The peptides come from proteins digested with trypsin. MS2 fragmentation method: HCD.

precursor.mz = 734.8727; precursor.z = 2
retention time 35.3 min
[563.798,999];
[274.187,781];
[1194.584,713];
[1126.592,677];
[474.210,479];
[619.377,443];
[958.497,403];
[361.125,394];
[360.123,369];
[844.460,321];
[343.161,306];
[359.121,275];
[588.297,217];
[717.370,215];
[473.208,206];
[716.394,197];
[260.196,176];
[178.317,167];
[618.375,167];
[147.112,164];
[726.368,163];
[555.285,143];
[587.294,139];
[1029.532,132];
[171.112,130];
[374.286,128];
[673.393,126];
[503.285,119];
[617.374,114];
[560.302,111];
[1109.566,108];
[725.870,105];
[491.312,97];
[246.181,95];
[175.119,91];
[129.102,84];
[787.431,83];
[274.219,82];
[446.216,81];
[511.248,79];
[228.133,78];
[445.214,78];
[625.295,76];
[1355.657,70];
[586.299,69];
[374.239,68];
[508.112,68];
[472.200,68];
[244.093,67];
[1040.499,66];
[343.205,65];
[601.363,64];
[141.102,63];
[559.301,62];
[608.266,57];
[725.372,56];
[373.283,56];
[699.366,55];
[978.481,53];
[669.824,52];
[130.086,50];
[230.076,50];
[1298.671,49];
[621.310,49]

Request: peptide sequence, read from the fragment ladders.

With m/z 734.8727 and charge 2+, the precursor has a neutral mass of 1467.731 Da.

The y series is read from the C-terminus and starts from water plus a proton (19.018):
y1 147.112: +128.094 = K
y2 246.181: +99.069 = V
y3 374.239: +128.058 = Q
y4 503.285: +129.046 = E
y6 673.393: +170.108 = maybe A + V, or G + L/I; order not shown
y7 787.431: +114.038 = N
y8 844.460: +57.029 = G
y9 958.497: +114.037 = N
y10 1029.532: +71.035 = A
y11 1126.592: +97.060 = P
y? 1355.657: +229.065 = maybe D + N; order not shown
The whole peptide (MH+) lies 113.08 above the last y ion, matching L/I

b ladder, starting at 1.007 for a proton, read from the N-terminus:
b2 171.112: +170.105 = maybe A + V, or G + L/I; order not shown
b3 228.133: +57.021 = G
b4 343.161: +115.028 = D
b6 511.248: +168.087 = maybe A + P; order not shown
b7 625.295: +114.047 = N

Between the cleavages of b 171.112 and y 1355.657, by the precursor mass: 57.02 = G

Combined: LGGDPANGN[170.108]EQVK. These steps give only the mass of each gap. L stands for leucine or isoleucine, which have the same mass.

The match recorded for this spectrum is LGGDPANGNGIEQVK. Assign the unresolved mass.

170.108 = GI (calculated 170.106)
Peptide mass: 1467.732 Da (calculated).

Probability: 99%
Peak assignments: [(129.102, "y1-H2O"), (130.086, "y1-NH3"), (147.112, "y1"), (171.112, "b2"), (228.133, "b3"), (230.076, "internal-GGD"), (246.181, "y2"), (343.161, "b4"), (374.239, "y3"), (503.285, "y4"), (511.248, "b6"), (555.285, "y11-NH3 2+"), (563.798, "y11 2+"), (608.266, "b7-NH3"), (621.310, "y12 2+"), (625.295, "b7"), (669.824, "y14-NH3 2+"), (673.393, "y6"), (725.870, "p-H2O 2+"), (726.368, "p-NH3 2+"), (787.431, "y7"), (844.460, "y8"), (958.497, "y9"), (1029.532, "y10"), (1109.566, "y11-NH3"), (1126.592, "y11"), (1355.657, "y14")]